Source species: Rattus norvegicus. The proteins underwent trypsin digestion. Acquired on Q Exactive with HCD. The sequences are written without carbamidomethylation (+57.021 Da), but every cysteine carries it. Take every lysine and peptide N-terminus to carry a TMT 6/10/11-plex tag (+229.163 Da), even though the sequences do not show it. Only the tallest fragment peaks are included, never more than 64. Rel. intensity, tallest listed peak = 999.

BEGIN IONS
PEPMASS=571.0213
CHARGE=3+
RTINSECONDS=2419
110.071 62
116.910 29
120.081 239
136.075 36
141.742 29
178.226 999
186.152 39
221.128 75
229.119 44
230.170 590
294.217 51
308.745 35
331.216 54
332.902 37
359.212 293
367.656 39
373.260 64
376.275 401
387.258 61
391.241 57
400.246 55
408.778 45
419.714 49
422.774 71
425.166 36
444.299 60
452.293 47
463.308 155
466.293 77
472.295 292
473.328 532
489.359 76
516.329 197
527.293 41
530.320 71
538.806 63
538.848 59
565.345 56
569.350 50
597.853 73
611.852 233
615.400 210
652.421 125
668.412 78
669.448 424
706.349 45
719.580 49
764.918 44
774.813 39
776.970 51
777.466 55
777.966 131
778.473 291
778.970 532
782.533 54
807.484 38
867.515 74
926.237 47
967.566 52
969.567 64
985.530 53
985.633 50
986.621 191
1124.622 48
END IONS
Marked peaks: 136.075 is imm Y, 230.170 is whole tag, 294.217 is b1^2, 376.275 is y1, 387.258 is b2^2, 422.774 is b3^2, 466.293 is b4^2, 489.359 is y2, 530.320 is b5^2, 565.345 is precursor-NH3^3, 611.852 is b6^2, 652.421 is y3, 867.515 is y5, 1124.622 is y7
Proposed peptide: KWASQYLK
Probability correct: 0.99
Other candidates: nothing close
Chemical formula: C73[13C]12H134N15[15N]3O18
Precursor mass error: -1.0 ppm
Intensity explained: 24%
Cleavages seen: 7 of 7
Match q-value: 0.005
Taxon: Rattus norvegicus
Measured neutral mass: 1710.042 Da
Order taken from the database: none